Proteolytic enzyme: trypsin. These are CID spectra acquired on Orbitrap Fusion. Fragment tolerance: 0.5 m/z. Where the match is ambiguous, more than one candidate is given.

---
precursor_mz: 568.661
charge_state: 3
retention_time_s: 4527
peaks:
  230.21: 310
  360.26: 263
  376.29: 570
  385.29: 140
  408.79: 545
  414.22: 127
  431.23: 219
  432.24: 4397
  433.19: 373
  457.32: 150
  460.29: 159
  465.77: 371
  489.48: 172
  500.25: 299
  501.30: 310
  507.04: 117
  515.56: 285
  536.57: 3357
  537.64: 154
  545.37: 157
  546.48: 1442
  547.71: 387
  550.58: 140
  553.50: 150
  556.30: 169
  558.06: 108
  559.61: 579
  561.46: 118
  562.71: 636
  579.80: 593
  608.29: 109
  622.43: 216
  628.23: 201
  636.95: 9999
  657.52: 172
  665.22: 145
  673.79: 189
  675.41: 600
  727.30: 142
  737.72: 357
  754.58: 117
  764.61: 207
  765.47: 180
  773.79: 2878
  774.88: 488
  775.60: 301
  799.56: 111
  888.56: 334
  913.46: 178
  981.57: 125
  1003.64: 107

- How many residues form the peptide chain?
  Peptide length = 11 residues.

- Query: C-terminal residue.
  Lysine, symbol K.

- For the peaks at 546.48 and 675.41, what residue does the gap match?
  Observed difference: 128.93. Matching residue: glutamate (E). Residue mass: 129.04.

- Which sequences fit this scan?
  (tmt)-SDLRDNVEGLK(tmt) (secure, 99%)

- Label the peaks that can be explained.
  y1 (376.29); b5++ (408.79); b2 (432.24); b2 isotope (433.19); b6++ (465.77); b7++ (515.56); y3 (546.48); p-H2O+++ (562.71); b8++ (579.80); y9++ (636.95); y4 (675.41); y6 (888.56)

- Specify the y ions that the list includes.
  y1, y3, y4, y6 and y9.